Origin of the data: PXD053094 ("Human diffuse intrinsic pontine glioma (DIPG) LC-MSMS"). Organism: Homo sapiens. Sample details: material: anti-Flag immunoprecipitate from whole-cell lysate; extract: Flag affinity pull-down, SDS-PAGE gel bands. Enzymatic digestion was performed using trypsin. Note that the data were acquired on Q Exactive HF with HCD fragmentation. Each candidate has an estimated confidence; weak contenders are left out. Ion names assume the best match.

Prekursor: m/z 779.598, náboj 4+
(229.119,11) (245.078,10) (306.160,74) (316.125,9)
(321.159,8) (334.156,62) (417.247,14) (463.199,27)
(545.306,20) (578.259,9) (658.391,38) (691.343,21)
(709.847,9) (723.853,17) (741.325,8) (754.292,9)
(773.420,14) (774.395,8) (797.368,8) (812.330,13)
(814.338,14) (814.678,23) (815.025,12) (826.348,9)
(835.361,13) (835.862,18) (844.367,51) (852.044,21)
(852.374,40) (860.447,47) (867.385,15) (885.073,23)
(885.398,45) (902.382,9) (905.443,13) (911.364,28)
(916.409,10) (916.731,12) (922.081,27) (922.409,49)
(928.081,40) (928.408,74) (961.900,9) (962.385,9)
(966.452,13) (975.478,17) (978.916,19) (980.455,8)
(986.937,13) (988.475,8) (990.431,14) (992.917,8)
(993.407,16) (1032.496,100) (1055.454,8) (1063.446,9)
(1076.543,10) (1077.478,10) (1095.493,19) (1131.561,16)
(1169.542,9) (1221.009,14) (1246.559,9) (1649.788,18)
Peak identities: [(417.247, "y3"), (545.306, "y4"), (658.391, "y5"), (773.420, "y6"), (860.447, "y7"), (975.478, "y8"), (1032.496, "y9"), (1131.561, "y10"), (1649.788, "y15"), (986.937, "y18++"), (1055.454, "y19++"), (1221.009, "y22++"), (814.338, "y22+++"), (852.044, "y23+++"), (885.073, "y24+++"), (928.081, "y25+++"), (334.156, "b2"), (463.199, "b3"), (911.364, "b16++"), (992.917, "b17++"), (902.382, "b16-H2O++"), (306.160, "a2"), (229.119, "internal EV"), (245.078, "internal DE"), (814.678, "y22+++ isotope"), (852.374, "y23+++ isotope"), (928.408, "y25+++ isotope")]
Sequences that fit:
  FWEVISDEHGIDPSGNYVGDSDLQLER, carrying a calcium ion in place of two protons (+37.947 Da) at an undetermined site	probable
Neutral mass: 3114.363 Da